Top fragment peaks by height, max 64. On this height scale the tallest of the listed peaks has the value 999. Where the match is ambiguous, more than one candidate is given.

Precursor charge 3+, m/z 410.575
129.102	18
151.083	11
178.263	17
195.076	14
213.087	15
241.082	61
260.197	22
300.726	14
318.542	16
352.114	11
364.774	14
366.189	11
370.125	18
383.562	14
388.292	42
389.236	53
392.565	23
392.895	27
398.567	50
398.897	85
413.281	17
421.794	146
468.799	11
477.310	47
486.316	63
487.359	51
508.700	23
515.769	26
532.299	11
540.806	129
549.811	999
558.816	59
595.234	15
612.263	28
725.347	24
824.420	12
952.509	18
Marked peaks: 260.197 = y_2 | 388.292 = y_3 | 487.359 = y_4 | 300.726 = y_5^2 | 364.774 = y_6^2 | 421.794 = y_7^2 | 486.316 = y_8^2 | 549.811 = b_9^2 | 413.281 = y_7-NH3^2 | 477.310 = y_8-H2O^2 | 241.082 = b_2-H2O | 370.125 = b_3-H2O | 612.263 = b_5-H2O | 725.347 = b_6-H2O | 824.420 = b_7-H2O | 952.509 = b_8-H2O | 540.806 = b_9-H2O^2
Candidates, best first:
  EEENKLVKKI (99%)
Modified residues: none; Molecular formula: C54H96N14O18; Monoisotopic mass: 1228.7027 Da; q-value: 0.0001; Source protein: Septin-7 (SEPTIN7, Q16181); Residues: 231-240; Protein's organism: Homo sapiens; Precursor neutral mass: 1228.703 Da

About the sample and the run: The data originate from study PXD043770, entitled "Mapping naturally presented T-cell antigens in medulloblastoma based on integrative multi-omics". The sample analysed here came from Homo sapiens. The sample: material: brain tumor tissue; clinical group: medulloblastoma; extract: HLA class I immunoprecipitation (W6/32). Enzyme field: none; sample not digested. Acquired on Orbitrap Fusion Lumos with CID.